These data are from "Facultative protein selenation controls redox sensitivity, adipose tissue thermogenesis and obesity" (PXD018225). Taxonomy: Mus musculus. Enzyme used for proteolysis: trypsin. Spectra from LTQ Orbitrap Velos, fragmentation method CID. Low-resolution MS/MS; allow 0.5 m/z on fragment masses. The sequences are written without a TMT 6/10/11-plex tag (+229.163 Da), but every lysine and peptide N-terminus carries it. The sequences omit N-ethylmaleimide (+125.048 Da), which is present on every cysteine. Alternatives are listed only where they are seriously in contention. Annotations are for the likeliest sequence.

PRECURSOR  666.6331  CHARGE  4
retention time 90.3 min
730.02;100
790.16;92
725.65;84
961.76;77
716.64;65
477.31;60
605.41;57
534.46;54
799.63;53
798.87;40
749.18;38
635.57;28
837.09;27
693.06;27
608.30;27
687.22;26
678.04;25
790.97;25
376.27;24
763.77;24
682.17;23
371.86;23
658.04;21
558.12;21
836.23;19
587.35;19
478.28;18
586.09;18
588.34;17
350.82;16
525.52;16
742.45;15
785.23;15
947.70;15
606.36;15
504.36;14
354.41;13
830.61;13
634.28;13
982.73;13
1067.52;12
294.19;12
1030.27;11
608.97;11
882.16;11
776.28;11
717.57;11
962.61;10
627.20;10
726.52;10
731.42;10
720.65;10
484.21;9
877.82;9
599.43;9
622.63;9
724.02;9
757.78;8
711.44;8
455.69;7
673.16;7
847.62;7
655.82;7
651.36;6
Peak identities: [(376.27, "y1 +K"), (477.31, "y2 +T"), (605.41, "y3 +Q"), (742.45, "y4 +H"), (371.86, "y4++"), (1067.52, "y6 +PC"), (534.46, "y6++"), (651.36, "y8++ +SF"), (877.82, "y12++"), (982.73, "y14++ +PL"), (350.82, "b2++ +KL"), (455.69, "b4++ +PL"), (558.12, "b6++ +GF"), (682.17, "b8++ +TF"), (725.65, "b9++ +S"), (798.87, "b10++ +F"), (847.62, "b11++ +P"), (961.76, "b12++ +C"), (730.02, "b14+++ +HQ"), (673.16, "b8-H2O++"), (790.16, "b10-H2O++"), (587.35, "b1 or y3-H2O"), (1030.27, "b13++ or y15-H2O++"), (478.28, "y2 13C"), (606.36, "y3 13C")]
Best candidate: KLPLGFTFSFPCHQTK
Assignment confidence: confident
Also possible: none close
Calculated mass: 2662.4914 Da
Mass error: +4.5 ppm
Explained intensity: 53%
Cleavages seen: 11 of 15
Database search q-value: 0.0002
Protein match: Hexokinase-2 (Hk2, O08528)
Position in protein: 147-162
Organism: Mus musculus
Measured neutral mass: 2662.503 Da
Stretches of unproven order: K1-L2, P3-L4, G5-F6, T7-F8